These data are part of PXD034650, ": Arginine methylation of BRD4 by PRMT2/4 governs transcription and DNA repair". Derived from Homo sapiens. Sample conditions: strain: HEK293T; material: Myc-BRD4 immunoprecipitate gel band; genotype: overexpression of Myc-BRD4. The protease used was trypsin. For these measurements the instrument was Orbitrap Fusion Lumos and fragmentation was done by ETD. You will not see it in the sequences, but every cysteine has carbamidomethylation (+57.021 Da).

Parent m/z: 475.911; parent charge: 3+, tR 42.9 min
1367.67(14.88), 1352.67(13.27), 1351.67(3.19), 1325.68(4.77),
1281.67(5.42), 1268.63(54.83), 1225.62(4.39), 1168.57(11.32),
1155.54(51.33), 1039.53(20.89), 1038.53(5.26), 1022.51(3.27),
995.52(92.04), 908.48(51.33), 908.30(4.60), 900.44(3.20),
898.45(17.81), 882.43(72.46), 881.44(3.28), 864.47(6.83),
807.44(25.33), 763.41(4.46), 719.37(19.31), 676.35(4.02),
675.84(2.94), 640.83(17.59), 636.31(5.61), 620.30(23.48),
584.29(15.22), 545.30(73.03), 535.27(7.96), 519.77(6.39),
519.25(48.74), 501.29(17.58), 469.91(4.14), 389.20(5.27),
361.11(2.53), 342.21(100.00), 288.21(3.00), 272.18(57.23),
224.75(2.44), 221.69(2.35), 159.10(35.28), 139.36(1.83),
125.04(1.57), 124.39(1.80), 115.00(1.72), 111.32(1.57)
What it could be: {"ELERYVTSCLR": "almost certain, 99%"}
Modified residues: only the fixed ones; Monoisotopic mass: 1424.7082 Da; Cleavages seen: 10 of 10; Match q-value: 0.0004; Observed mass: 1424.711 Da; Order not shown by the fragments: none
Labelled peaks: y4 535.27, y5 636.31, y7 898.45, z1 159.10, z2 272.18, z4 519.25, z5 620.30, z6 719.37, z7 882.43, z8 1038.53, z8++ 519.77, z9++ 584.29, z10++ 640.83, c3 389.20, c4 545.30, c6 807.44, c7 908.48, c8 995.52, c9 1155.54, c10 1268.63, z8+H 1039.53, z9+H 1168.57